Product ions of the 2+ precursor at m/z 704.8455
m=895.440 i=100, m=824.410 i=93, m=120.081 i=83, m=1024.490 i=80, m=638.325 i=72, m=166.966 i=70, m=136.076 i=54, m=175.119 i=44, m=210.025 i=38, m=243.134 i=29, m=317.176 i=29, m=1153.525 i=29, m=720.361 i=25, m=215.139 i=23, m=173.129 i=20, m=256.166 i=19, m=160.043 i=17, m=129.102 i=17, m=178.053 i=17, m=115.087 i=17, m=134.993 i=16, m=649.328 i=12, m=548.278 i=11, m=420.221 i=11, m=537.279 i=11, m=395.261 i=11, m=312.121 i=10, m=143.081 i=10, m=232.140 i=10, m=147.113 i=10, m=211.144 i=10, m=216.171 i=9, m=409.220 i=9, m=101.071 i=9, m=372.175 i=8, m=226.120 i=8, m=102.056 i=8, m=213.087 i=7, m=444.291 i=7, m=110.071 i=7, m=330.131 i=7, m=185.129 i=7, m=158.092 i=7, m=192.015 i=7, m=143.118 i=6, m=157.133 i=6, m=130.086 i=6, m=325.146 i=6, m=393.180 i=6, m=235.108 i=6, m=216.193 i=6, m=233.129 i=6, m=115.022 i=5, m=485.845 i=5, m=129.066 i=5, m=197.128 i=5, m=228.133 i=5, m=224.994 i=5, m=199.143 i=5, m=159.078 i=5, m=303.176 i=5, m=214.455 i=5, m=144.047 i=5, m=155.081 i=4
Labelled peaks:
y1: 175.119
y3: 409.220
y4: 537.279
y5: 638.325
y6: 824.410
y7: 895.440
y8: 1024.490
y9: 1153.525
b2: 143.081
b3: 256.166
y1-NH3: 158.092
a2: 115.087
internal-AL-CO: 157.133
internal-AL: 185.129
internal-LE-CO: 215.139
internal-YA: 235.108
internal-LE: 243.134
internal-EEA-H2O: 312.121
internal-EEA: 330.131
internal-LEE: 372.175
Imm-Q: 101.071
Imm-E: 102.056
Imm-Y: 136.076
Top hit: AALEEAWTQYAR [0.99]
Modifications: none | Monoisotopic mass: 1407.6783 Da | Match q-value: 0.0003 | Protein: F-actin-capping protein subunit alpha (A0A4D5REM5) | Observed mass: 1407.676 Da | Order taken from the database: Y10-A11

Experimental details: Organism(s): Ixodes scapularis. Experimental condition: material: salivary gland extracellular vesicles; time: partially fed adult female, 24 hours ex vivo culture; medium: L15C300 vesicle-free medium; extract: sucrose gradient vesicle fraction. Enzymatic digestion was performed using trypsin. The mass spectrometer was Q Exactive HF.